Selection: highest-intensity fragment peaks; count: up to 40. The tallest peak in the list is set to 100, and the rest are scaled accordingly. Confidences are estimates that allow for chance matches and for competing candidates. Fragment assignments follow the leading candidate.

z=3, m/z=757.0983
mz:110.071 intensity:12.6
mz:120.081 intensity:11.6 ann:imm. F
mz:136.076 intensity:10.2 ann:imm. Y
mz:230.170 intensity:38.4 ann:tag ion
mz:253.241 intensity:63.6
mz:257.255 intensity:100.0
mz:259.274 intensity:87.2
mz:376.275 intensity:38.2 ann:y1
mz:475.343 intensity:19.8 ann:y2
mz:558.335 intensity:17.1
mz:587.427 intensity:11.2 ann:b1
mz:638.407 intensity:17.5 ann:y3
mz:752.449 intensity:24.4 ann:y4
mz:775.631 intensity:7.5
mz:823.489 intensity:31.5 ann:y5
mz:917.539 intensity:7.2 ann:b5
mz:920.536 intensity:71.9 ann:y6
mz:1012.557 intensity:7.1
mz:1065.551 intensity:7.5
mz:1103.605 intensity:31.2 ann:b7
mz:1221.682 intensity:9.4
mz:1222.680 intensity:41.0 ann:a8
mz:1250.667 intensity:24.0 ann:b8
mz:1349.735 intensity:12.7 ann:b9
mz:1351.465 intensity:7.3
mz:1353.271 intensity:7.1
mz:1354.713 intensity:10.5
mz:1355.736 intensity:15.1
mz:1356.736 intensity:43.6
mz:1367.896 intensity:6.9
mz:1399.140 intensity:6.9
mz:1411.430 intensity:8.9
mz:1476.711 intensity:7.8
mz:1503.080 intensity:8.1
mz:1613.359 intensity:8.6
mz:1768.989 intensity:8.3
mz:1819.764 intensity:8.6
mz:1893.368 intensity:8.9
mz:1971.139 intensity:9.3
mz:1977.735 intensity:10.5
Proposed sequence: [TMT6plex]-K[TMT6plex]GDGTEGFVPANYVK[TMT6plex], confident
Modified residues: a TMT 6/10/11-plex tag on the N-terminus, a TMT 6/10/11-plex tag on K1 and a TMT 6/10/11-plex tag on K15
Matched intensity: 44%
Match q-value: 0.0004
Protein match: Spectrin beta (MGAL_10B018928, A0A8B6F9T9)
Position in protein: 849-863
Protein's organism: Mytilus galloprovincialis
Residues whose order the peaks leave open: G2-T5, E6-G7

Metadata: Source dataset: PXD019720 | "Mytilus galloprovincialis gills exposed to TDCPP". Sample organism: Mytilus galloprovincialis. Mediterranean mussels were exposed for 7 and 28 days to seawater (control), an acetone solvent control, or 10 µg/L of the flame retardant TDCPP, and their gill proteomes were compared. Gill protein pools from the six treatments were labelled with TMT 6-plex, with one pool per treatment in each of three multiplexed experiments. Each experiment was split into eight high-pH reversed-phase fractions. The sample: run type: fraction series; material: gills; mixed conditions: control, solvent control (acetone) and TDCPP 10 µg/L at 7 and 28 days; extract: high pH reversed-phase peptide fraction; fraction: fraction 5. The proteins were cleaved with trypsin. Acquired on LTQ Orbitrap Elite.